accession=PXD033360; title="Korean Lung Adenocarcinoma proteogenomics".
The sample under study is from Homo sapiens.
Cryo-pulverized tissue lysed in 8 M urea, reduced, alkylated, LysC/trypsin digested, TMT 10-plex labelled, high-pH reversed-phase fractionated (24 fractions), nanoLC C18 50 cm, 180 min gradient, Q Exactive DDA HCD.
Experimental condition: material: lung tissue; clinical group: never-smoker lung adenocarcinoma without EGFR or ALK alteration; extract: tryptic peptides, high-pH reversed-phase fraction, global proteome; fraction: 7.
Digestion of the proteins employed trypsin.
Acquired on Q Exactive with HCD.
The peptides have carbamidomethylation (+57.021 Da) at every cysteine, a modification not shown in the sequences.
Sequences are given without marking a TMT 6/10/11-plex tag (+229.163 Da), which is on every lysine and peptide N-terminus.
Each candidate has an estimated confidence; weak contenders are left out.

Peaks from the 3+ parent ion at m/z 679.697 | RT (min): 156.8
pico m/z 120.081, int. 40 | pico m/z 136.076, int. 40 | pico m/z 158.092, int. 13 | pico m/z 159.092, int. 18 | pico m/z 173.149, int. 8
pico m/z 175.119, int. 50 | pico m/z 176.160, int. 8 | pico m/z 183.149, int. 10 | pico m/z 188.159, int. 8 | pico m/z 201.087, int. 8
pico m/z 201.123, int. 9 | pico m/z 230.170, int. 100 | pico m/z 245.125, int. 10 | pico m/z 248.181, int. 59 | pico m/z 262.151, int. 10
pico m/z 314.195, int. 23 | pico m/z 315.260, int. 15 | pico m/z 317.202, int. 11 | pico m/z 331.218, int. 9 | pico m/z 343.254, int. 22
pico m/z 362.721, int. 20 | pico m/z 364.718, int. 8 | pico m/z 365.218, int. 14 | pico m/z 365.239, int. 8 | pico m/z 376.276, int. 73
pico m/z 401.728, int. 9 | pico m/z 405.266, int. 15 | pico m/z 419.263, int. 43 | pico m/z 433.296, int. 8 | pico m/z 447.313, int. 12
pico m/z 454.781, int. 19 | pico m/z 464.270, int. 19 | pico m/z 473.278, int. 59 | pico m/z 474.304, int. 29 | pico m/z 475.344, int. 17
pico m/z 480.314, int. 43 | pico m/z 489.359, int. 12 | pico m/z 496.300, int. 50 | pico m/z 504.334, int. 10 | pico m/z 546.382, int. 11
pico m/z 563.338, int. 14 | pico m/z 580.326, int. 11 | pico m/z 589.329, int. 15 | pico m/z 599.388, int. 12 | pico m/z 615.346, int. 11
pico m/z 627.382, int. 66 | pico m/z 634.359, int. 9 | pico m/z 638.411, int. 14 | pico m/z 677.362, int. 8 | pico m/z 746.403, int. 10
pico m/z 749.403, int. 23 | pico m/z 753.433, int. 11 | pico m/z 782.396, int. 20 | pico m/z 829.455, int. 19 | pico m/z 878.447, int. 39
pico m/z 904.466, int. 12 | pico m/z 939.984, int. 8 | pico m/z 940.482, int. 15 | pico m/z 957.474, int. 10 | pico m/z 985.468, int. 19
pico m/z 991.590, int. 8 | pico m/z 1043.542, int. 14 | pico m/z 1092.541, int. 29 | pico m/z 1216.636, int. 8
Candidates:
#1 SFVDAEVDVTRDIVSR: 99%
Formula: C85[13C]4H146N23[15N]O30
Calculated mass: 2036.0741 Da
Share of listed intensity explained: 39%
Bonds covered: 10 of 15
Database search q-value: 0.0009
Protein's organism: Homo sapiens
Neutral mass: 2036.069 Da
Order not fixed by the main ion series: D4-A5, V7-D8, V9-R11, I13-V14
Assigned peaks:
| m/z | ion |
|---|---|
| 120.08 | imm(F) |
| 158.09 | y1-NH3 |
| 175.12 | y1 |
| 230.17 | tag ion |
| 245.13 | y2-NH3 |
| 262.15 | y2 |
| 317.20 | b1 |
| 464.27 | b2 |
| 473.28 | y8++ |
| 474.30 | y4 |
| 563.34 | b3 |
| 580.33 | y10++ |
| 589.33 | y5 |
| 749.40 | b5 |
| 782.40 | b12++ |
| 829.46 | y7-NH3 |
| 878.45 | b6 |
| 1043.54 | y9-NH3 |
| 1092.54 | b8 |